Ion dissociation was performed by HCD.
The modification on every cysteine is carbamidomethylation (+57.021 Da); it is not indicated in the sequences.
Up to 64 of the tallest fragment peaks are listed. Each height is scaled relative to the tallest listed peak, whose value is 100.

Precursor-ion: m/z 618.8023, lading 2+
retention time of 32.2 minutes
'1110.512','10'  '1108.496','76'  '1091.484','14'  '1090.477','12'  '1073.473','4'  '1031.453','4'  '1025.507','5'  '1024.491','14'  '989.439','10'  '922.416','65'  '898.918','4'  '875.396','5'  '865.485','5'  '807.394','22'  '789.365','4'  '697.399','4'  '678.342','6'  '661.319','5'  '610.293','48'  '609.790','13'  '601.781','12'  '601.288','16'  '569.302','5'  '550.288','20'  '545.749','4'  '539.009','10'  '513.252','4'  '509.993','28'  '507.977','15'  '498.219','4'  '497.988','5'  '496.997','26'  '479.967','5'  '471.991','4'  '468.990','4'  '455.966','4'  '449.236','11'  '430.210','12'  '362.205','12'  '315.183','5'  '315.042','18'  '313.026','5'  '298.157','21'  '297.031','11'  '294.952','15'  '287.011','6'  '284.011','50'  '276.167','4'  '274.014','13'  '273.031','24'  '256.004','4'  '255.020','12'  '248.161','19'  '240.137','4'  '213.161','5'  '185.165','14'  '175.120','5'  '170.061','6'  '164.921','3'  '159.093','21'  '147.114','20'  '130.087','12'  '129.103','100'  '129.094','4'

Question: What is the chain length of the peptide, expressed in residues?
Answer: 10 amino acid residues.

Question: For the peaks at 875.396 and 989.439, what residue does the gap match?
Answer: The interval measures 114.043 and matches asparagine (N), residue mass 114.043.

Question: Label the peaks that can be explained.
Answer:
m/z 147.114: y_1 +K
m/z 248.161: y_2 +T
m/z 362.205: y_3 +N
m/z 449.236: y_4 +S
m/z 550.288: y_5 +T
m/z 678.342: y_6 +Q
m/z 807.394: y_7 +E
m/z 922.416: y_8 +D
m/z 1108.496: y_9 +W
m/z 315.183: b_2 +KW
m/z 430.210: b_3 +D
m/z 875.396: b_7
m/z 989.439: b_8 +N
m/z 1090.477: b_9 +T
m/z 545.749: b_9^2
m/z 129.103: y_1-18
m/z 130.087: y_1-17
m/z 661.319: y_6-17
m/z 1091.484: y_9-17
m/z 298.157: b_2-17
m/z 1073.473: b_9-17
m/z 609.790: parent-18^2
m/z 610.293: parent-17^2
m/z 159.093: immonium W

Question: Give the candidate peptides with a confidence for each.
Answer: KWDEQTSNTK 0.99

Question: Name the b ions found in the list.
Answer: b2, b3, b7, b8 and b9.

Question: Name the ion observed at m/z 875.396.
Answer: At m/z 875.396: b_7, corresponding to the first 7 residues (KWDEQTS), charge 1+.